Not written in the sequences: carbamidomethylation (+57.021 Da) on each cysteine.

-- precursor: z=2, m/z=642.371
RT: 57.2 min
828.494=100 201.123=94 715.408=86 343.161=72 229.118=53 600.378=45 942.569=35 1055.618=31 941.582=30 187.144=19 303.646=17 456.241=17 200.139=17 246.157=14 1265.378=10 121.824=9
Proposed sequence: DLNLLDQLLAR
Probability: 0.99
PTMs: none | Explained intensity: 83% | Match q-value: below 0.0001 | Source protein: histidine kinase (RAM_26850, A0A9R0P062) | Protein positions: 74-84 | Taxon: Amycolatopsis mediterranei
Fragment ions:
ion	m/z
a2	201.12
b2	229.12
y2	246.16
b3	343.16
b4	456.24
y5	600.38
y6	715.41
y7	828.49
y8	941.58
y9	1055.62

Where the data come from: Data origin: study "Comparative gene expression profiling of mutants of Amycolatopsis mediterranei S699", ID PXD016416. Sample from Amycolatopsis mediterranei S699. Recorded for this sample: material: cells. Protein cleavage by trypsin. Instrument | Q Exactive.